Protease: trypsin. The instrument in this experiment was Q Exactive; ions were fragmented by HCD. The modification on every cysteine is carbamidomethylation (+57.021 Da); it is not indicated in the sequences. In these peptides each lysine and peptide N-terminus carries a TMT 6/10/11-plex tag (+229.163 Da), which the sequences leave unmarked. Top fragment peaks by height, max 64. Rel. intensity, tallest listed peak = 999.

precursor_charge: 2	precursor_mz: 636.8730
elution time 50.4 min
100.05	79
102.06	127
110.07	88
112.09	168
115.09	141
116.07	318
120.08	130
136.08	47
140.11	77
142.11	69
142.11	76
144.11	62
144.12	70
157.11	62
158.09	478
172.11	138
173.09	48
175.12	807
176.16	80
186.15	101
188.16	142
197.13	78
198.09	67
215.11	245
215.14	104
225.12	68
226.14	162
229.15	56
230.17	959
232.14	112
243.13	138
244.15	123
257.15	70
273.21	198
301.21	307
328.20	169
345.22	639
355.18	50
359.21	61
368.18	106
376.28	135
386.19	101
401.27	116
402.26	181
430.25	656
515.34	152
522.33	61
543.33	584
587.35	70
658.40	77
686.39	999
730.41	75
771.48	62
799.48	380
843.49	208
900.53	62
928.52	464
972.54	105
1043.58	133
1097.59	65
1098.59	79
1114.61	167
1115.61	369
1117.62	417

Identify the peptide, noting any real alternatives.
AELE[Methyl]LELGR
Conf.: very likely
Not ruled out: none in contention

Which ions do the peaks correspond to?
686.39 [b4] | 230.17 [whole tag] | 175.12 [y1] | 430.25 [b2] | 345.22 [y3] | 543.33 [b3] | 158.09 [y1-NH3] | 928.52 [b6] | 799.48 [b5] | 301.21 [b1] | 215.11 [y2-NH3] | 843.49 [y7] | 273.21 [a1] | 402.26 [a2] | 328.20 [y3-NH3] | 112.09 [imm. R-NH3] | 515.34 [a3] | 243.13 [int EL] | 102.06 [imm. E] | 232.14 [y2] | 368.18 [int ELE[Methyl]-H2O] | 972.54 [y8] | 215.14 [int EL-CO] | 386.19 [int ELE[Methyl]] | 658.40 [a4] | 730.41 [y6] | 257.15 [int LE[Methyl]] | 587.35 [y5] | 225.12 [int EL-H2O] | 157.11 [y1-H2O] | 771.48 [a5] | 229.15 [int LE[Methyl]-CO]

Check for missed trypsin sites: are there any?
Count: 0.

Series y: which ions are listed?
y1, y2, y3, y5, y6, y7 and y8.

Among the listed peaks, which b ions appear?
b1, b2, b3, b4, b5 and b6.